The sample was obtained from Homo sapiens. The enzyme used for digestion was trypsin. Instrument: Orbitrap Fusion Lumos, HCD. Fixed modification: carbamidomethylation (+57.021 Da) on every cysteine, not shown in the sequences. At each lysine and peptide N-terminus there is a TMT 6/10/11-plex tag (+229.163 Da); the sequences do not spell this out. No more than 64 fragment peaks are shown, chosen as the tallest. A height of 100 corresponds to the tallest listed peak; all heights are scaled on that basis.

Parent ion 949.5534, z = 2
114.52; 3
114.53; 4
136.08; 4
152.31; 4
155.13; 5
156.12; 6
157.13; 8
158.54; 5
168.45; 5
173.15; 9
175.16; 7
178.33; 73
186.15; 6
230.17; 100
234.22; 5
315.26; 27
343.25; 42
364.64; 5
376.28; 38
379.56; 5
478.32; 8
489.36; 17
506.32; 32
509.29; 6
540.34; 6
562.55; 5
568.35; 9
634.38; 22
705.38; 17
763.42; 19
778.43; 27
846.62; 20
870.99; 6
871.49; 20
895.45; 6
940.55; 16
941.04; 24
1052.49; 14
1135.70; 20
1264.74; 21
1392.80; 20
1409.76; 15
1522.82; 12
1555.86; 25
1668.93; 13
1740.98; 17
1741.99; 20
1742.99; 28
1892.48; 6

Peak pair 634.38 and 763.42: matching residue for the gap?
The interval measures 129.04 and matches glutamate (E), residue mass 129.04.

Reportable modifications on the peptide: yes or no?
No, nothing to report.

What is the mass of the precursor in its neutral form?
M = (m/z − 1.00728) × 2 = 1897.092 Da.

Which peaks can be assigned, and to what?
230.17 [cleaved tag]; 343.25 [b1]; 376.28 [y1]; 506.32 [b2]; 315.26 [a1]; 778.43 [y8²⁺]; 1555.86 [y8]; 941.04 [parent-NH3²⁺]; 634.38 [b3]; 1264.74 [y6]; 1392.80 [y7]; 1135.70 [y5]; 846.62 [y3]; 763.42 [b4]; 489.36 [y2]; 705.38 [b7²⁺]; 940.55 [parent-H2O²⁺]; 1409.76 [b7]; 1052.49 [b6]; 568.35 [y5²⁺]; 478.32 [a2]; 136.08 [immonium Y]

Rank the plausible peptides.
LYQECEKLK
Certainty: 99%

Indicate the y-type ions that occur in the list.
y1, y2, y3, y5, y6, y7 and y8.